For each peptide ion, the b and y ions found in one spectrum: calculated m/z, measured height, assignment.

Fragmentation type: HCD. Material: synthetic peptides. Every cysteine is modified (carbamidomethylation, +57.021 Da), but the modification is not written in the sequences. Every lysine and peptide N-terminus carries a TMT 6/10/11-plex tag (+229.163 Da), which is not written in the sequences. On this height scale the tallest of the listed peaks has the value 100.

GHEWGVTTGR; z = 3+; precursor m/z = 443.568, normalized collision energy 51
moz = 590.326; i = 11; ion = y6
moz = 553.293; i = 15; ion = b3
moz = 533.304; i = 3; ion = y5
moz = 434.236; i = 15; ion = y4
moz = 424.251; i = 57; ion = b2
moz = 398.701; i = 2; ion = b5++
moz = 333.188; i = 10; ion = y3
moz = 287.192; i = 100; ion = b1
moz = 277.150; i = 2; ion = b3++
moz = 232.140; i = 10; ion = y2
moz = 212.629; i = 10; ion = b2++
moz = 175.119; i = 29; ion = y1

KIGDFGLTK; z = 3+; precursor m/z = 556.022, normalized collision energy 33
moz = 1079.630; i = 2; ion = y8
moz = 966.546; i = 4; ion = y7
moz = 909.524; i = 2; ion = y6
moz = 872.561; i = 3; ion = b4
moz = 794.497; i = 30; ion = y5
moz = 647.429; i = 13; ion = y4
moz = 645.895; i = 4; ion = b8++
moz = 595.371; i = 15; ion = b7++
moz = 590.407; i = 5; ion = y3
moz = 587.428; i = 2; ion = b1
moz = 538.829; i = 16; ion = b6++
moz = 510.318; i = 10; ion = b5++
moz = 477.323; i = 15; ion = y2
moz = 436.784; i = 100; ion = b4++
moz = 379.270; i = 5; ion = b3++
moz = 376.276; i = 8; ion = y1
moz = 350.760; i = 6; ion = b2++
moz = 294.218; i = 7; ion = b1++

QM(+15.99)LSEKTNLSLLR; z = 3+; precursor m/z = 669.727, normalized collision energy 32
moz = 917.031; i = 76; ion = b12++
moz = 860.489; i = 72; ion = b11++
moz = 834.423; i = 10; ion = b5
moz = 825.477; i = 28; ion = y12++
moz = 816.494; i = 17; ion = y7
moz = 803.947; i = 72; ion = b10++
moz = 760.431; i = 41; ion = b9++
moz = 751.959; i = 48; ion = y11++
moz = 715.446; i = 17; ion = y6
moz = 703.889; i = 24; ion = b8++
moz = 695.417; i = 31; ion = y10++
moz = 651.901; i = 28; ion = y9++
moz = 646.868; i = 10; ion = b7++
moz = 618.348; i = 14; ion = b3
moz = 596.344; i = 17; ion = b6++
moz = 587.379; i = 55; ion = y8++
moz = 505.264; i = 10; ion = b2
moz = 488.319; i = 7; ion = y4
moz = 358.229; i = 34; ion = b1
moz = 175.119; i = 100; ion = y1

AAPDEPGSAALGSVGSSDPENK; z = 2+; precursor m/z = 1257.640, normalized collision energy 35
moz = 1930.956; i = 2; ion = y18
moz = 1801.913; i = 6; ion = y17
moz = 1798.866; i = 12; ion = b18
moz = 1647.839; i = 1; ion = y15
moz = 1560.807; i = 2; ion = y14
moz = 1509.775; i = 1; ion = b15
moz = 1489.770; i = 5; ion = y13
moz = 1452.753; i = 3; ion = b14
moz = 1418.732; i = 5; ion = y12
moz = 1353.685; i = 4; ion = b13
moz = 1305.648; i = 12; ion = y11
moz = 1266.653; i = 3; ion = b12
moz = 1248.627; i = 10; ion = y10
moz = 1209.631; i = 7; ion = b11
moz = 1161.595; i = 4; ion = y9
moz = 1107.540; i = 1; ion = y21++
moz = 1096.547; i = 10; ion = b10
moz = 1072.021; i = 2; ion = y20++
moz = 1062.526; i = 13; ion = y8
moz = 1025.510; i = 7; ion = b9
moz = 1005.505; i = 3; ion = y7
moz = 954.473; i = 4; ion = b8
moz = 918.473; i = 4; ion = y6
moz = 901.460; i = 3; ion = y17++
moz = 867.441; i = 3; ion = b7
moz = 831.441; i = 4; ion = y5
moz = 810.419; i = 2; ion = b6
moz = 716.414; i = 100; ion = y4
moz = 713.367; i = 23; ion = b5
moz = 619.361; i = 1; ion = y3
moz = 584.324; i = 37; ion = b4
moz = 490.319; i = 12; ion = y2
moz = 469.297; i = 1; ion = b3
moz = 376.276; i = 10; ion = y1
moz = 372.244; i = 29; ion = b2
moz = 301.207; i = 18; ion = b1

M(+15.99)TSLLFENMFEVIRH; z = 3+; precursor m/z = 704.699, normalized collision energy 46
moz = 1174.567; i = 3; ion = y9
moz = 1067.564; i = 4; ion = b7
moz = 1045.525; i = 7; ion = y8
moz = 938.522; i = 8; ion = b6
moz = 931.482; i = 9; ion = y7
moz = 800.441; i = 26; ion = y6
moz = 791.453; i = 67; ion = b5
moz = 678.369; i = 100; ion = b4
moz = 653.373; i = 30; ion = y5
moz = 565.285; i = 66; ion = b3
moz = 524.330; i = 24; ion = y4
moz = 478.253; i = 13; ion = b2
moz = 425.262; i = 15; ion = y3
moz = 377.206; i = 15; ion = b1
moz = 312.178; i = 16; ion = y2
moz = 156.077; i = 72; ion = y1

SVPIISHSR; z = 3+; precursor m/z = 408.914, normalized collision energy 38
moz = 712.410; i = 2; ion = y6
moz = 626.407; i = 13; ion = b4
moz = 599.326; i = 18; ion = y5
moz = 513.323; i = 6; ion = b3
moz = 486.242; i = 29; ion = y4
moz = 416.271; i = 100; ion = b2
moz = 399.210; i = 7; ion = y3
moz = 317.202; i = 18; ion = b1
moz = 262.151; i = 7; ion = y2
moz = 243.625; i = 3; ion = y4++
moz = 200.109; i = 4; ion = y3++
moz = 175.119; i = 9; ion = y1

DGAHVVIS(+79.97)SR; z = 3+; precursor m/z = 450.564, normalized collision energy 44
moz = 610.315; i = 14; ion = b4
moz = 473.256; i = 100; ion = b3
moz = 402.219; i = 34; ion = b2
moz = 355.195; i = 3; ion = b5++
moz = 345.197; i = 8; ion = b1
moz = 305.661; i = 21; ion = b4++
moz = 262.151; i = 7; ion = y2
moz = 175.119; i = 24; ion = y1

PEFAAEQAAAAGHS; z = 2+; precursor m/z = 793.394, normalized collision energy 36
moz = 1343.679; i = 16; ion = b12
moz = 1286.658; i = 12; ion = b11
moz = 1215.621; i = 26; ion = b10
moz = 1144.584; i = 38; ion = b9
moz = 1073.547; i = 44; ion = b8
moz = 1002.509; i = 45; ion = b7
moz = 874.451; i = 55; ion = b6
moz = 745.408; i = 72; ion = b5
moz = 740.873; i = 5; ion = b13++
moz = 712.337; i = 2; ion = y8
moz = 674.371; i = 66; ion = b4
moz = 603.334; i = 38; ion = b3
moz = 584.279; i = 7; ion = y7
moz = 513.242; i = 12; ion = y6
moz = 456.266; i = 43; ion = b2
moz = 442.204; i = 25; ion = y5
moz = 371.167; i = 41; ion = y4
moz = 327.223; i = 1; ion = b1
moz = 300.130; i = 64; ion = y3
moz = 243.109; i = 100; ion = y2

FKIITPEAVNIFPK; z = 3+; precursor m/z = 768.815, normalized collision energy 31
moz = 1685.040; i = 1; ion = b11
moz = 1571.956; i = 2; ion = b10
moz = 1457.913; i = 5; ion = b9
moz = 1358.845; i = 5; ion = b8
moz = 1344.772; i = 4; ion = y10
moz = 1287.808; i = 3; ion = b7
moz = 1243.725; i = 11; ion = y9
moz = 1146.672; i = 2; ion = y8
moz = 1061.712; i = 16; ion = b5
moz = 1017.629; i = 6; ion = y7
moz = 964.603; i = 1; ion = y13++
moz = 960.665; i = 7; ion = b4
moz = 946.592; i = 8; ion = y6
moz = 916.558; i = 13; ion = b12++
moz = 847.524; i = 29; ion = y5
moz = 843.024; i = 49; ion = b11++
moz = 786.482; i = 100; ion = b10++
moz = 785.974; i = 7; ion = y12++
moz = 734.497; i = 6; ion = b2
moz = 733.481; i = 15; ion = y4
moz = 729.460; i = 59; ion = b9++
moz = 679.926; i = 61; ion = b8++
moz = 644.407; i = 30; ion = b7++
moz = 622.366; i = 5; ion = y9++
moz = 620.397; i = 59; ion = y3
moz = 531.360; i = 38; ion = b5++
moz = 480.836; i = 22; ion = b4++
moz = 473.328; i = 94; ion = y2
moz = 424.294; i = 7; ion = b3++
moz = 377.239; i = 2; ion = b1
moz = 376.276; i = 14; ion = y1
moz = 367.752; i = 2; ion = b2++
moz = 310.702; i = 3; ion = y3++
moz = 237.168; i = 4; ion = y2++

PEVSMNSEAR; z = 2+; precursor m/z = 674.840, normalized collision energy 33
moz = 1103.524; i = 47; ion = b8
moz = 1022.457; i = 6; ion = y9
moz = 974.481; i = 9; ion = b7
moz = 893.415; i = 25; ion = y8
moz = 887.449; i = 14; ion = b6
moz = 794.346; i = 23; ion = y7
moz = 773.406; i = 14; ion = b5
moz = 642.366; i = 43; ion = b4
moz = 576.274; i = 7; ion = y5
moz = 555.334; i = 24; ion = b3
moz = 456.266; i = 39; ion = b2
moz = 246.156; i = 100; ion = y2
moz = 175.119; i = 47; ion = y1

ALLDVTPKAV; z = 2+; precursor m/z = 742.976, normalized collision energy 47
moz = 843.550; i = 2; ion = y6
moz = 842.518; i = 4; ion = b6
moz = 744.482; i = 4; ion = y5
moz = 741.471; i = 9; ion = b5
moz = 643.434; i = 35; ion = y4
moz = 642.402; i = 68; ion = b4
moz = 546.381; i = 6; ion = y3
moz = 527.375; i = 13; ion = b3
moz = 414.291; i = 46; ion = b2
moz = 301.207; i = 100; ion = b1

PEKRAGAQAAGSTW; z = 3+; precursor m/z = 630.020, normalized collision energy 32
moz = 842.481; i = 80; ion = b13++
moz = 791.957; i = 90; ion = b12++
moz = 748.441; i = 70; ion = b11++
moz = 719.930; i = 40; ion = b10++
moz = 684.412; i = 20; ion = b9++
moz = 648.893; i = 20; ion = b8++
moz = 306.145; i = 70; ion = y2
moz = 205.097; i = 100; ion = y1

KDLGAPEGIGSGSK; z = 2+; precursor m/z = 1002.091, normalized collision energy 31
moz = 1540.874; i = 3; ion = b12
moz = 1483.852; i = 6; ion = b11
moz = 1416.753; i = 22; ion = y13
moz = 1396.820; i = 6; ion = b10
moz = 1339.799; i = 26; ion = b9
moz = 1301.726; i = 63; ion = y12
moz = 1226.714; i = 11; ion = b8
moz = 1188.642; i = 28; ion = y11
moz = 1169.693; i = 40; ion = b7
moz = 1131.621; i = 15; ion = y10
moz = 1060.584; i = 100; ion = y9
moz = 1040.651; i = 2; ion = b6
moz = 963.531; i = 5; ion = y8
moz = 943.598; i = 94; ion = b5
moz = 872.561; i = 22; ion = b4
moz = 834.488; i = 50; ion = y7
moz = 815.539; i = 23; ion = b3
moz = 814.456; i = 3; ion = b13++
moz = 777.467; i = 9; ion = y6
moz = 702.455; i = 96; ion = b2
moz = 698.914; i = 2; ion = b10++
moz = 670.403; i = 3; ion = b9++
moz = 664.383; i = 46; ion = y5
moz = 613.861; i = 3; ion = b8++
moz = 607.361; i = 11; ion = y4
moz = 587.428; i = 34; ion = b1
moz = 585.350; i = 2; ion = b7++
moz = 520.329; i = 19; ion = y3
moz = 463.308; i = 10; ion = y2
moz = 376.276; i = 20; ion = y1